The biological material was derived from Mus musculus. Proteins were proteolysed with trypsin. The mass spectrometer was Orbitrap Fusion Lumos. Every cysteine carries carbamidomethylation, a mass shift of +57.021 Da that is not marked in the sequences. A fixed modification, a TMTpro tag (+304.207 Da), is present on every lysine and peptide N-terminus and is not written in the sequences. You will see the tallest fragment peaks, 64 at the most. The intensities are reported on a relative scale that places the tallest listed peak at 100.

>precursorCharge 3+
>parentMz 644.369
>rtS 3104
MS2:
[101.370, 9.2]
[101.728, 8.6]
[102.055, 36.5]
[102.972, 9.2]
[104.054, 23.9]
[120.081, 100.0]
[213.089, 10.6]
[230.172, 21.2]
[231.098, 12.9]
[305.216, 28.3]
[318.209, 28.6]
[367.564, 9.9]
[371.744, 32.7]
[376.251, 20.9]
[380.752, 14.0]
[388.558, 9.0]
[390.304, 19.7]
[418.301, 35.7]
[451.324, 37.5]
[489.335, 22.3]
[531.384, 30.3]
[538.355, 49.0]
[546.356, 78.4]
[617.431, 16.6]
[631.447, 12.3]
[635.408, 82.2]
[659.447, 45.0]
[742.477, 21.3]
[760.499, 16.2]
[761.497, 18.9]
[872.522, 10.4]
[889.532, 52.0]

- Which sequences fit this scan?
    ALGITEMFEPSK 0.99

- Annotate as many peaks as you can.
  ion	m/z
imm(F)	120.081
y3+	635.408
b3+	546.356
b6+	889.532
y2+	538.355
b4+	659.447
y1+	451.324
imm(E)	102.055
y3++	318.209
whole tag	305.216
imm(M)	104.054
b2+	489.335
b5-H2O+	742.477
b1+	376.251
b5+	760.499
internal TE	231.098
a4+	631.447
internal TE-H2O	213.089

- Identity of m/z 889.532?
  The signal at m/z 889.532 corresponds to b6+, namely the first 6 residues (ALGITE), charge 1+.

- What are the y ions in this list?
  y1, y2 and y3.